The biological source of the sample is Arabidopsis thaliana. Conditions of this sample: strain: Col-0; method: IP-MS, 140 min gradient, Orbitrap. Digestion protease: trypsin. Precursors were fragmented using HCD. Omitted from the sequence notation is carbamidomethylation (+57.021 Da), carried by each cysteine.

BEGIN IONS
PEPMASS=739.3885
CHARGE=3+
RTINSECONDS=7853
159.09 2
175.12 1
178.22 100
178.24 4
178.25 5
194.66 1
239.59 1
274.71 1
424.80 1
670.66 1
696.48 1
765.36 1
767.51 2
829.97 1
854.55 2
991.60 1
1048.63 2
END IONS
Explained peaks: 175.12: y1 +R, 696.48: y6, 767.51: y7 +A, 854.55: y8 +S, 991.60: y9 +H, 1048.63: y10 +G, 159.09: Imm-W
Best match: GEWSVAYDFLGHSAPIIVVR
Chance of being right: 0.90
PTMs: none; Formula: C104H154N26O28; Calculated monoisotopic mass: 2215.1426 Da; Matched intensity: 9%; Backbone bonds with an ion: 6 of 19; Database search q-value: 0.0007; Measured neutral mass: 2215.144 Da; Residues whose order the peaks leave open: G1-L10, P15-V19